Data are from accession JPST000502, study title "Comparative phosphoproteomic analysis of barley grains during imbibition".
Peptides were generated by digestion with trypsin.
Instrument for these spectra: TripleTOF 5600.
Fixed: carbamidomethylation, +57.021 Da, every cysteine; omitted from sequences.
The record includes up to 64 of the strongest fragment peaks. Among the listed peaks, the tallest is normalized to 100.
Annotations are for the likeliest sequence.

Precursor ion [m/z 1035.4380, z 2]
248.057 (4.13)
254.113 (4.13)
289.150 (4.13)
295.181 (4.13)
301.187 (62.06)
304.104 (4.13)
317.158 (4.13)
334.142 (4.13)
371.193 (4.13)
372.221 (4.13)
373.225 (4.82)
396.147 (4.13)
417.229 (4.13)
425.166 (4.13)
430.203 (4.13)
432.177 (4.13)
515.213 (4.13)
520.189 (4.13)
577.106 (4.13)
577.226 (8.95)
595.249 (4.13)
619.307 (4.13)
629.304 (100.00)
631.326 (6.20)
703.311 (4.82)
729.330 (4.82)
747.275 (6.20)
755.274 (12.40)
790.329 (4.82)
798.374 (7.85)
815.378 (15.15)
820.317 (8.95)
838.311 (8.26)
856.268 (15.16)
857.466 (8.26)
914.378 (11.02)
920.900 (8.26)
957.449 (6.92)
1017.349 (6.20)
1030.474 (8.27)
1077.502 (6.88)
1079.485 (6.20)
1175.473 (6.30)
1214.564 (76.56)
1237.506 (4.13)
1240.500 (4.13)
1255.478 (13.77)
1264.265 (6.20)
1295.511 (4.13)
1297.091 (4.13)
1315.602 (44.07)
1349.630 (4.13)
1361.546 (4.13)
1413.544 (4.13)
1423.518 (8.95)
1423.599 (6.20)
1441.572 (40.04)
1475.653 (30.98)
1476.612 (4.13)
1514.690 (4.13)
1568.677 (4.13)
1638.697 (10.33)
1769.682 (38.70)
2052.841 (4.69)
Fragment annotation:
| m/z | ion |
|---|---|
| 301.187 | y3 |
| 372.221 | y4 |
| 629.304 | y6 |
| 815.378 | y7 |
| 1030.474 | y9 |
| 1214.564 | y11 |
| 1315.602 | y12 |
| 1475.653 | y13 |
| 1638.697 | y14 |
| 920.900 | y16^2 |
| 432.177 | b5 |
| 755.274 | b7 |
| 1255.478 | b12 |
| 1441.572 | b13 |
| 1769.682 | b16 |
| 798.374 | y7-17 |
| 729.330 | y13-18^2 |
| 577.226 | b6-18 |
| 838.311 | b8-18 |
Top candidate: GATSDYCTPSSQWPCAPGK (firm)
Modifications: only the fixed ones
Theoretical neutral mass: 2068.8619 Da
Mass error: -0.2 ppm
Matched intensity: 67%
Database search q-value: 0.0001
Stretches of unproven order: G1-T3, S4-D5, P9-S10, S11-Q12, P14-C15, P17-K19